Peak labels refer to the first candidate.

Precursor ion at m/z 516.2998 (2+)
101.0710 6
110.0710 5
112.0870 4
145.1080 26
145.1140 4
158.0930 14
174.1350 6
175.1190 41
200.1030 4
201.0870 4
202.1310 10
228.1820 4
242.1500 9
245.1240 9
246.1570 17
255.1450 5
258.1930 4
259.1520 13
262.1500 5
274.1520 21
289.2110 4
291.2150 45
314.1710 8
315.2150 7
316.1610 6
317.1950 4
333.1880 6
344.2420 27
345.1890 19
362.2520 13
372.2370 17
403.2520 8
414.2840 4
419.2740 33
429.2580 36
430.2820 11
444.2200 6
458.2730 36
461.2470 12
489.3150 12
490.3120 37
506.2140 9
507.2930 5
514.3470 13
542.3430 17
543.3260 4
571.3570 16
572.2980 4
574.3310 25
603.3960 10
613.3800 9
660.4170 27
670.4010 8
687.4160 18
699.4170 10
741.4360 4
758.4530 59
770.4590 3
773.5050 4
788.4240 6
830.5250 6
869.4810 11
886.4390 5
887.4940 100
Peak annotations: 175.1190 = y1 +R, 262.1500 = y2 +S, 333.1880 = y3 +A, 461.2470 = y4 +Q, 574.3310 = y5 +L, 687.4160 = y6 +L, 758.4530 = y7 +A, 274.1520 = b1 +(itraq4)-E, 345.1890 = b2 +A, 458.2730 = b3 +L, 571.3570 = b4 +L, 699.4170 = b5 +Q, 770.4590 = b6 +A, 158.0930 = y1-17, 245.1240 = y2-17, 316.1610 = y3-17, 444.2200 = y4-17, 246.1570 = a1, 317.1950 = a2, 430.2820 = a3, 507.2930 = precursor-18^2, 101.0710 = Imm-Q, 112.0870 = Imm-R-17, 145.1080 = tag ion
Proposed sequence: (itraq4)-EALLQASR
Probability correct: 0.99
Mods: an iTRAQ 4-plex tag on the N-terminus
Elemental formula: C41[13C]3H78N13[15N]O14
Monoisotopic mass: 1030.5893 Da
Precursor error: -4.1 ppm
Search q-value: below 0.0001
From protein: Moesin (Msn, P26041)
Protein positions: 401-408
Protein's organism: Mus musculus
Stretches of unproven order: none

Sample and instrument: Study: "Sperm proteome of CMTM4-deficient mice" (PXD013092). Species sampled: Mus musculus. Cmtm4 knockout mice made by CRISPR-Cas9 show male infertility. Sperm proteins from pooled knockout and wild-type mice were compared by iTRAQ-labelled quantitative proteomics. Sample details: material: sperm; itraq mix: Cmtm4 knockout and wild type. The proteins were cleaved with trypsin. Measured on Q Exactive.